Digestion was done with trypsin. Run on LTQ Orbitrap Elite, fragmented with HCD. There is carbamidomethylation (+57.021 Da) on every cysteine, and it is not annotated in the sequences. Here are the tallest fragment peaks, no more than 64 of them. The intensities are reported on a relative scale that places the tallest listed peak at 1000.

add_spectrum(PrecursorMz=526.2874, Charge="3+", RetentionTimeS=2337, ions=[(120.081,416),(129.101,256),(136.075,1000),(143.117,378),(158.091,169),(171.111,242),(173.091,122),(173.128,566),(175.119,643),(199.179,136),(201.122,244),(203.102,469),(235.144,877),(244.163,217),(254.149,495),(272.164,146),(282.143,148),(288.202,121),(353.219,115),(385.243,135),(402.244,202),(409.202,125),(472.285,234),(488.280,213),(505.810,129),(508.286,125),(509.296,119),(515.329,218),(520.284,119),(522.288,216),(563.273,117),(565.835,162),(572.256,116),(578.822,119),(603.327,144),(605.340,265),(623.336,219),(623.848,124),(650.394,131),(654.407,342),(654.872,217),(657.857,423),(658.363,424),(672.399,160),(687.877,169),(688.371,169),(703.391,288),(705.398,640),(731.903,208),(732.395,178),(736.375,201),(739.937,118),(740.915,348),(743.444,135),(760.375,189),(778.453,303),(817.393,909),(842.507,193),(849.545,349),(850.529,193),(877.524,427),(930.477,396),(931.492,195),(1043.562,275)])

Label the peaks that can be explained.
136.08 Y immonium; 817.39 y7; 235.14 a2; 175.12 y1; 658.36 y12²⁺ 13C; 657.86 y12²⁺; 930.48 y8; 1043.56 y9; 522.29 y9²⁺; 760.38 y6; 158.09 y1-NH3; 385.24 internal-GTIL; 508.29 y4; 409.20 y7²⁺; 578.82 y10²⁺; 520.28 precursor-H2O³⁺

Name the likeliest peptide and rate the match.
YVGTILIGHDGIYR
How sure: very strong
Alternatives: none in contention

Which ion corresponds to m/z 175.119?
The peak at m/z 175.119 is the ion y1, which here means the last residue (R), charge 1+.

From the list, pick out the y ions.
y1, y4, y6, y7, y8, y9, y10 and y12.

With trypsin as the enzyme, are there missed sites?
No, none.

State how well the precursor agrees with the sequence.
m/z (calc) = 526.2876; error = -0.4 ppm.